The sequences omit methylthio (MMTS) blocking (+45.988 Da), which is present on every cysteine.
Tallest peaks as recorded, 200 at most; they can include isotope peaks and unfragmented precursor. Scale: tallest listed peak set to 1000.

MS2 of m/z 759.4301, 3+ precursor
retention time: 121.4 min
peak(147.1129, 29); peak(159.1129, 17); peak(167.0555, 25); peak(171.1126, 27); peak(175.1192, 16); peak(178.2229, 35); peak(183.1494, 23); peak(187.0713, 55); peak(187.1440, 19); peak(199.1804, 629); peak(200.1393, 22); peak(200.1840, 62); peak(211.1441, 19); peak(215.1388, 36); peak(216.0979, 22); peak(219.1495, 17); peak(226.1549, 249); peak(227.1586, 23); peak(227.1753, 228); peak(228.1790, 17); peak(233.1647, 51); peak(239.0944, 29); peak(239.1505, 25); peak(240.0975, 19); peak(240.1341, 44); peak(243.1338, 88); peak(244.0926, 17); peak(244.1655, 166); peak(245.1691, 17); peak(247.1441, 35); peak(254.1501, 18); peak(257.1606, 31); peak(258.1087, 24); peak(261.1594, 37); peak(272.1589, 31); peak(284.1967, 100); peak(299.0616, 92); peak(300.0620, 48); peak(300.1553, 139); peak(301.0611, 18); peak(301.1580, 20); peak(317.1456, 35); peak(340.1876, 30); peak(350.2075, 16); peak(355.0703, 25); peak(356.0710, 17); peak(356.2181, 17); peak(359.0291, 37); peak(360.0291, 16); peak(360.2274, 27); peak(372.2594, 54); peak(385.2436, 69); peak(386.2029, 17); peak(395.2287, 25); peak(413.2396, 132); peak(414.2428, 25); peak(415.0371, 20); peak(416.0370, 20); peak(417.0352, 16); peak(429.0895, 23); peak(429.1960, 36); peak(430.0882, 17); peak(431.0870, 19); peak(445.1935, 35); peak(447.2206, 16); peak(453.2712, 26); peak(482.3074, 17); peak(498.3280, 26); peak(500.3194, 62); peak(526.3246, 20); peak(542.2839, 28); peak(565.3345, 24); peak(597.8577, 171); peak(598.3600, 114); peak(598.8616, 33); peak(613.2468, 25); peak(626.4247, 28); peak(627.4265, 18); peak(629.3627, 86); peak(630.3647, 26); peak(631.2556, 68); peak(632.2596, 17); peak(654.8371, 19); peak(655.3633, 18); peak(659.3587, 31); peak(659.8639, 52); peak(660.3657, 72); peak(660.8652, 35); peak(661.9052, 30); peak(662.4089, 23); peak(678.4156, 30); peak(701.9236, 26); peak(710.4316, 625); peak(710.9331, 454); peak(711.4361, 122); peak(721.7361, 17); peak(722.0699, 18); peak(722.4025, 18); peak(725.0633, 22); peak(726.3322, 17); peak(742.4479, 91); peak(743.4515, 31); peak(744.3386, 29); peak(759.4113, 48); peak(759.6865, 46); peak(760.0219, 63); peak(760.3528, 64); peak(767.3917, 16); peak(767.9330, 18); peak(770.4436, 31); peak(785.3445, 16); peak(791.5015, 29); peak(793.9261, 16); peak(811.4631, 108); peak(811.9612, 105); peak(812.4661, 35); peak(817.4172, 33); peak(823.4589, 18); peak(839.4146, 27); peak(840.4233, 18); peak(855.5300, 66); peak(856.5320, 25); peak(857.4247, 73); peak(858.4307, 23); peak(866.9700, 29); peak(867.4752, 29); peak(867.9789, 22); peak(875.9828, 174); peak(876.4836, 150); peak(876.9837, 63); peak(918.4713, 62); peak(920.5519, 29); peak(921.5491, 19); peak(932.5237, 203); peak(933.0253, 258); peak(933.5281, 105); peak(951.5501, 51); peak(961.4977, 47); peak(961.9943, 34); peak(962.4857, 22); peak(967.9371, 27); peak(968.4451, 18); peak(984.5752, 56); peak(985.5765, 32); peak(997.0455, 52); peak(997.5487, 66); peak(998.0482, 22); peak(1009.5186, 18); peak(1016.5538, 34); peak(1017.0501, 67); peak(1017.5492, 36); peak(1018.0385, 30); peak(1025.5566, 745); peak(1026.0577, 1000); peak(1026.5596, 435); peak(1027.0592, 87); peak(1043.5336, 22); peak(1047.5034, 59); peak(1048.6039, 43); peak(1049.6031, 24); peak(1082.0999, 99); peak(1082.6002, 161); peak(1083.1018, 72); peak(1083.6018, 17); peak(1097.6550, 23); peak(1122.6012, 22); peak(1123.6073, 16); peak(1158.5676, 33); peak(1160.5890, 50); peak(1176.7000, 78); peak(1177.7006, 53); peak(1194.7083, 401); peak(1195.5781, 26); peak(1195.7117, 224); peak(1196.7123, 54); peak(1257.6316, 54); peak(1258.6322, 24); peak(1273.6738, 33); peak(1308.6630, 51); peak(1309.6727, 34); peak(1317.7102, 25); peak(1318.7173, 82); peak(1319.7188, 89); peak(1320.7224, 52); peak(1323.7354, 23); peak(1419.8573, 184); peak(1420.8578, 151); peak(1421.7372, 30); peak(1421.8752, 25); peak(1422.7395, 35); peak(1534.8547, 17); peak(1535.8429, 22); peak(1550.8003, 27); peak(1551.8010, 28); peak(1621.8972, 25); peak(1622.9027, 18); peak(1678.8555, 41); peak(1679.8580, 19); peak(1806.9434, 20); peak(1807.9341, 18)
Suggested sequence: LLGELESDPKPLEIIEQKPK
Confidence: 99%
Other contenders: none
Modifications: none | Molecular formula: C103H174N24O33 | Monoisotopic mass: 2275.2675 Da | Precursor error: +0.4 ppm | Matched intensity: 76% | Backbone bonds with an ion: 18 of 19 | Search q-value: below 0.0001 | Protein match: Protein ELYS (Ahctf1, Q8CJF7) | Species: Mus musculus | Precursor neutral mass: 2275.268 Da
Marked peaks:
147.11  y1
244.17  y2
372.26  y3
500.32  y4
629.36  y5
742.45  y6
855.53  y7
984.58  y8
1097.66  y9
1194.71  y10
597.86  y10++
661.91  y11++
1419.86  y12
710.43  y12++
811.46  y14++
875.98  y15++
932.52  y16++
997.05  y17++
1025.56  y18++
1082.10  y19++
721.74  y19+++
227.18  b2
284.20  b3
413.24  b4
526.32  b5
655.36  b6
857.42  b8
226.15  y2-H2O
482.31  y4-H2O
1176.70  y10-H2O
701.92  y12-NH3++
866.97  y15-H2O++
1016.55  y18-H2O++
395.23  b4-H2O
839.41  b8-H2O
199.18  a2
385.24  a4
498.33  a5
171.11  int(LG)
183.15  int(PL-CO)
187.07  int(GE)
211.14  int(PL)
215.14  int(EL-CO)
240.10  int(EQ-H2O)
243.13  int(EL)
257.16  int(QK)
258.11  int(EQ)
300.16  int(LGE)
340.19  int(PLE)
356.22  int(LEI)
386.20  int(EQK)
429.20  int(GELE)
445.19  int(LESD)
453.27  int(PLEI)
565.33  int(PKPLE)
678.42  int(PKPLEI)
200.18  a2 13C
227.16  y2-H2O 13C
228.18  b2 13C
245.17  y2 13C
301.16  int(LGE) 13C
414.24  b4 13C
598.36  y10++ 13C
598.86  y10++ 13C2
630.36  y5 13C
662.41  y11++ 13C
710.93  y12++ 13C
711.44  y12++ 13C2
722.07  y19+++ 13C
722.40  y19+++ 13C2
743.45  y6 13C
811.96  y14++ 13C
812.47  y14++ 13C2
840.42  b8-H2O 13C
856.53  y7 13C
858.43  b8 13C
867.48  y15-H2O++ 13C
867.98  y15-H2O++ 13C2
876.48  y15++ 13C
876.98  y15++ 13C2
933.03  y16++ 13C
933.53  y16++ 13C2
985.58  y8 13C
997.55  y17++ 13C
998.05  y17++ 13C2
1017.05  y18-H2O++ 13C
1017.55  y18-H2O++ 13C2
1026.06  y18++ 13C
1026.56  y18++ 13C2
1027.06  y18++ 13C3
1082.60  y19++ 13C
1083.10  y19++ 13C2
1083.60  y19++ 13C3
1177.70  y10-H2O 13C
1195.71  y10 13C
1196.71  y10 13C2
1420.86  y12 13C

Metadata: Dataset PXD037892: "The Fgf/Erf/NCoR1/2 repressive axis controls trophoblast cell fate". Source organism: Mus musculus. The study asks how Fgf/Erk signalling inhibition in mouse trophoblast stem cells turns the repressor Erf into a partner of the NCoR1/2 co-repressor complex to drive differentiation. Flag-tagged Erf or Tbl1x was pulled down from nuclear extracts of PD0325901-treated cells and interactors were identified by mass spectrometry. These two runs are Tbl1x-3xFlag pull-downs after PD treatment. Sample conditions: strain: TSGFP trophoblast stem cell line; material: trophoblast stem cells; genotype: Tbl1x-3xFlag overexpression; treatment: PD0325901; dose: 3 µM; extract: anti-FLAG co-immunoprecipitation of nuclear extract, on-bead digest; method: Orbitrap Fusion Lumos. Enzymatic digestion was performed using trypsin. Fragmentation used: HCD.